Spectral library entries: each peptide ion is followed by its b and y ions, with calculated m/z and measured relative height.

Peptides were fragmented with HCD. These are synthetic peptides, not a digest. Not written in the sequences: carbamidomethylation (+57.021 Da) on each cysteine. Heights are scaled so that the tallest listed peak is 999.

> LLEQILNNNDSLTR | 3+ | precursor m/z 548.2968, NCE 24
227.175 799 [b2+]
276.167 120 [y2+]
353.180 290 [y6++]
356.218 170 [b3+]
389.251 370 [y3+]
410.201 100 [y7++]
467.223 150 [y8++]
476.283 759 [y4+]
484.277 579 [b4+]
523.765 200 [y9++]
580.307 90 [y10++]
591.310 699 [y5+]
597.361 999 [b5+]
644.336 60 [y11++]
705.353 300 [y6+]
708.857 140 [y12++]
710.445 380 [b6+]
765.400 100 [y13++]
819.396 270 [y7+]
824.488 130 [b7+]
933.438 350 [y8+]
1046.522 80 [y9+]

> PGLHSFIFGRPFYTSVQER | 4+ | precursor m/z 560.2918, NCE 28
155.081 20 [b2+]
175.119 100 [y1+]
203.116 50 [b4++]
246.632 60 [b5++]
268.166 20 [b3+]
304.162 20 [y2+]
309.664 10 [y5++]
320.166 140 [b6++]
376.708 70 [b7++]
405.224 80 [b4+]
432.220 270 [y3+]
452.912 10 [b12+++]
492.257 90 [b5+]
531.289 150 [y4+]
556.804 40 [b10++]
618.321 230 [y5+]
639.325 170 [b6+]
657.667 20 [y16+++]
670.341 330 [y11++]
678.864 150 [b12++]
714.369 110 [y18+++]
719.368 90 [y6+]
743.875 999 [y12++]
752.409 70 [b7+]
760.396 170 [b13++]
800.418 380 [y13++]
810.920 60 [b14++]
854.436 70 [b15++]
873.952 80 [y14++]
917.468 40 [y15++]

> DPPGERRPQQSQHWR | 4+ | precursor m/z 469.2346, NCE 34
175.119 60 [y1+]
249.632 30 [y3++]
361.198 80 [y2+]
460.245 50 [y10+++]
498.257 60 [y3+]
522.266 30 [y12+++]
554.617 999 [y13+++]
581.292 20 [b10++]
586.968 20 [y14+++]
626.316 20 [y4+]
713.348 10 [y5+]

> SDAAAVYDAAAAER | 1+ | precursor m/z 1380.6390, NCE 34
175.119 290 [y1+]
274.103 50 [b3+]
304.162 30 [y2+]
375.199 50 [y3+]
416.178 220 [b5+]
446.236 40 [y4+]
515.246 110 [b6+]
517.273 50 [y5+]
588.310 999 [y6+]
678.309 20 [b7+]
703.337 50 [y7+]
793.336 30 [b8+]
864.373 40 [b9+]
866.400 30 [y8+]
935.411 20 [b10+]
965.469 30 [y9+]
1006.448 20 [b11+]
1036.506 20 [y10+]
1107.543 30 [y11+]
1178.580 519 [y12+]

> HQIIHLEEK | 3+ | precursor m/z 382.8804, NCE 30
147.113 709 [y1+]
266.125 589 [b2+]
276.155 350 [y2+]
315.180 999 [b5++]
328.174 310 [y5++]
371.722 250 [b6++]
379.209 869 [b3+]
405.198 140 [y3+]
436.243 480 [b7++]
492.293 879 [b4+]
500.764 140 [b8++]
518.282 529 [y4+]
629.352 440 [b5+]
655.341 330 [y5+]
768.425 60 [y6+]

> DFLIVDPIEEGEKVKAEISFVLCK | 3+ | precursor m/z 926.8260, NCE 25
147.113 10 [y1+]
263.103 490 [b2+]
307.143 50 [y2+]
376.187 999 [b3+]
420.228 40 [y3+]
489.271 490 [b4+]
588.339 130 [b5+]
597.831 10 [y10++]
703.366 50 [b6+]
711.413 10 [y12++]
753.396 20 [y6+]
804.445 30 [y14++]
866.480 20 [y7+]
868.966 30 [y15++]
933.487 30 [y16++]
990.030 10 [y17++]
1038.556 579 [y18++]
1066.560 30 [y9+]
1096.069 639 [y19++]
1145.604 969 [y20++]
1194.655 20 [y10+]
1202.146 340 [y21++]
1258.688 80 [y22++]